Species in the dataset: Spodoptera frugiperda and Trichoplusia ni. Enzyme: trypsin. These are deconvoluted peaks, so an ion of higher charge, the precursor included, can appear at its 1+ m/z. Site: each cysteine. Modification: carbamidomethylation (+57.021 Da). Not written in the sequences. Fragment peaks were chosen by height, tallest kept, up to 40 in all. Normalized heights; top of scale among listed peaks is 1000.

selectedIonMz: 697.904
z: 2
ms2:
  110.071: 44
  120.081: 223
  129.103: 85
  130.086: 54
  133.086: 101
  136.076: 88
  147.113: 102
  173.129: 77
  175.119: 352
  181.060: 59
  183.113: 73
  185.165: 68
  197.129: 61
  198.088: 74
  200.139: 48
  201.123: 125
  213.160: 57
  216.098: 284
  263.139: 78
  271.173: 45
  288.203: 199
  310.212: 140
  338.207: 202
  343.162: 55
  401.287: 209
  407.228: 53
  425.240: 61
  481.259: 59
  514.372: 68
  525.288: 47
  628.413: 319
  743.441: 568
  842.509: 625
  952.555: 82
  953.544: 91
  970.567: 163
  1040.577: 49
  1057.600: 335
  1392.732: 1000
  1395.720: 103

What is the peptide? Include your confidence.
(-17.03)-QLISQVDNIILR
Chance of being right: 99%

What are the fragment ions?
842.51 -> y7 | 743.44 -> y6 | 175.12 -> y1 | 1057.60 -> y9 | 628.41 -> y5 | 216.10 -> SQ internal | 401.29 -> y3 | 338.21 -> b3 | 288.20 -> y2 | 970.57 -> y8 | 310.21 -> a3 | 201.12 -> IS internal | 953.54 -> y8-NH3 | 952.56 -> y8-H2O | 173.13 -> IS-CO internal | 198.09 -> SQ-H2O internal | 183.11 -> IS-H2O internal | 514.37 -> y4 | 425.24 -> b4 | 197.13 -> a2 | 343.16 -> QVD internal | 407.23 -> b4-H2O | 1040.58 -> y9-NH3 | 271.17 -> y2-NH3

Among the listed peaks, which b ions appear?
b3 and b4.

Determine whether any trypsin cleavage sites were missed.
No missed sites.

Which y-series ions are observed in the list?
y1, y2, y3, y4, y5, y6, y7, y8 and y9.